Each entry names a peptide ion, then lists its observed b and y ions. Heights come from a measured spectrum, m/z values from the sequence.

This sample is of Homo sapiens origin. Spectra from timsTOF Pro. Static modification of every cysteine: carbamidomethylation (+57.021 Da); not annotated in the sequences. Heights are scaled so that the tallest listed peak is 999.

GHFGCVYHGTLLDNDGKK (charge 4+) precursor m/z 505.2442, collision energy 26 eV
195.088: 487 "b2+"
275.208: 768 "y2+"
281.153: 578 "y5++"
332.229: 371 "y3+"
338.667: 719 "y6++"
342.156: 429 "b3+"
399.178: 91 "b4+"
447.256: 206 "y4+"
479.703: 198 "b8++"
508.214: 859 "b9++"
530.785: 380 "y10++"
558.738: 999 "b10++"
559.208: 636 "b5+"
561.299: 710 "y5+"
599.315: 471 "y11++"
615.280: 603 "b11++"
658.277: 256 "b6+"
671.822: 107 "b12++"
676.326: 694 "y6+"
789.410: 248 "y7+"
821.340: 421 "b7+"
838.907: 330 "y15++"
902.494: 297 "y8+"
1060.563: 206 "y10+"

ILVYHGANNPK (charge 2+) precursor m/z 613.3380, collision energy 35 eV
227.175: 731 "b2+"
244.166: 999 "y2+"
600.310: 351 "y6+"
737.369: 453 "y7+"
754.425: 259 "b7+"
900.432: 444 "y8+"
982.510: 370 "b9+"
999.501: 102 "y9+"

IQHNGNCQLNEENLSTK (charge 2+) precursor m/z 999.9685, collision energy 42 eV
335.193: 999 "y3+"
448.277: 925 "y4+"
562.320: 162 "y5+"
824.347: 147 "b7+"
934.448: 367 "y8+"
952.405: 397 "b8+"
1308.575: 500 "b11+"
1335.621: 147 "y11+"

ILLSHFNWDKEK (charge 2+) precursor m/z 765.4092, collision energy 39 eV
227.175: 493 "b2+"
276.155: 173 "y2+"
340.259: 999 "b3+"
404.250: 938 "y3+"
427.292: 789 "b4+"
519.277: 185 "y4+"
564.350: 703 "b5+"
705.357: 493 "y5+"
711.419: 617 "b6+"
819.400: 666 "y6+"
966.468: 296 "y7+"
1011.541: 789 "b8+"
1103.527: 136 "y8+"
1126.568: 641 "b9+"
1190.559: 555 "y9+"
1254.663: 567 "b10+"
1303.643: 160 "y10+"

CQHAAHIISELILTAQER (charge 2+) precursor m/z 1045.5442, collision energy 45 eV
304.162: 245 "y2+"
426.155: 526 "b3+"
432.220: 473 "y3+"
497.193: 701 "b4+"
568.230: 806 "b5+"
604.305: 579 "y5+"
705.289: 964 "b6+"
717.389: 981 "y6+"
818.373: 719 "b7+"
830.473: 491 "y7+"
931.457: 701 "b8+"
943.557: 175 "y8+"
1018.489: 701 "b9+"
1159.632: 263 "y10+"
1260.615: 841 "b11+"
1272.716: 193 "y11+"
1373.699: 999 "b12+"
1522.859: 473 "y13+"

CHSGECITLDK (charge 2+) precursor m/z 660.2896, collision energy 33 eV
262.140: 999 "y2+"
298.097: 584 "b2+"
375.224: 531 "y3+"
385.129: 298 "b3+"
442.150: 128 "b4+"
476.271: 648 "y4+"
571.193: 521 "b5+"
589.356: 308 "y5+"
731.224: 457 "b6+"
749.386: 361 "y6+"
844.308: 393 "b7+"
878.429: 117 "y7+"
935.450: 446 "y8+"
945.355: 234 "b8+"
1022.482: 117 "y9+"
1173.466: 106 "b10+"

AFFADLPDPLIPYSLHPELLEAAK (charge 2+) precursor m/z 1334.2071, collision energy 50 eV
366.181: 999 "b3+"
531.314: 155 "y5+"
665.329: 810 "b6+"
762.382: 699 "b7+"
877.409: 244 "b8+"
1007.552: 111 "y9+"
1087.546: 255 "b10+"

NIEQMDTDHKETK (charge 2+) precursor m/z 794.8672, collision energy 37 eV
228.134: 835 "b2+"
248.160: 999 "y2+"
377.203: 379 "y3+"
485.235: 303 "b4+"
616.276: 506 "b5+"
642.357: 860 "y5+"
832.351: 303 "b7+"
858.432: 164 "y7+"
947.378: 493 "b8+"
1104.499: 455 "y9+"
1212.531: 430 "b10+"
1232.558: 316 "y10+"
1361.600: 152 "y11+"

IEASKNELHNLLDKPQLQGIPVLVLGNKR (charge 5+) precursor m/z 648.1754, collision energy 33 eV
294.185: 215 "y5++"
314.171: 57 "b3+"
400.261: 298 "y7++"
417.257: 83 "y3+"
449.795: 181 "y8++"
474.278: 999 "y4+"
498.322: 94 "y9++"
511.767: 366 "b9++"
568.788: 275 "b10++"
583.374: 200 "y11++"
587.362: 777 "y5+"
625.330: 181 "b11++"
643.341: 207 "b6+"
681.872: 140 "b12++"
686.431: 939 "y6+"
739.386: 53 "b13++"
772.384: 87 "b7+"
799.515: 343 "y7+"
885.468: 309 "b8+"
898.583: 117 "y8+"
915.989: 90 "b16++"
995.636: 200 "y9+"
1022.527: 90 "b9+"
1065.071: 128 "b19++"
1108.168: 124 "y20++"
1121.613: 155 "b20++"
1136.569: 38 "b10+"
1165.742: 38 "y11+"

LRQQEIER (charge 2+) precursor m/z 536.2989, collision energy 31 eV
270.192: 323 "b2+"
398.251: 474 "b3+"
417.246: 282 "y3+"
526.310: 999 "b4+"
546.288: 636 "y4+"
655.352: 464 "b5+"
674.347: 515 "y5+"
768.436: 252 "b6+"
802.405: 596 "y6+"
897.479: 262 "b7+"

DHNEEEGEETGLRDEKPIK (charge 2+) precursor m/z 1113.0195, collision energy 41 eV
357.250: 999 "y3+"
496.179: 333 "b4+"
614.387: 303 "y5+"
885.515: 303 "y7+"
1069.370: 666 "b9+"
1285.711: 303 "y11+"

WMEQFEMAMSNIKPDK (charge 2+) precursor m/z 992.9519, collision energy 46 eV
318.127: 550 "b2+"
359.193: 999 "y3+"
447.170: 245 "b3+"
487.287: 479 "y4+"
575.228: 173 "b4+"
600.372: 275 "y5+"
714.414: 785 "y6+"
722.297: 489 "b5+"
801.446: 642 "y7+"
851.339: 245 "b6+"
932.487: 408 "y8+"
982.380: 408 "b7+"
1003.524: 459 "y9+"
1053.417: 438 "b8+"
1184.457: 418 "b9+"
1263.607: 102 "y11+"
1498.616: 214 "b12+"
1538.734: 214 "y13+"

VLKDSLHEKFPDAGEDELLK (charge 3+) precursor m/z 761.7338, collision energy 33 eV
341.255: 227 "b3+"
456.282: 58 "b4+"
461.753: 402 "b8++"
502.324: 254 "y4+"
525.801: 291 "b9++"
543.314: 222 "b5+"
543.769: 999 "y10++"
599.335: 354 "b10++"
617.304: 254 "y11++"
656.398: 201 "b6+"
681.351: 418 "y12++"
705.375: 507 "b12++"
746.393: 354 "y6+"
793.457: 238 "b7+"
803.415: 206 "y7+"
814.402: 375 "y14++"
874.452: 248 "y8+"
891.439: 238 "b16++"
922.499: 270 "b8+"
955.960: 222 "b17++"
971.973: 217 "y17++"
989.479: 127 "y9+"
1012.502: 291 "b18++"
1036.021: 671 "y18++"
1069.044: 148 "b19++"
1086.531: 122 "y10+"
1092.563: 190 "y19++"
1197.663: 122 "b10+"
1233.600: 164 "y11+"
1409.742: 148 "b12+"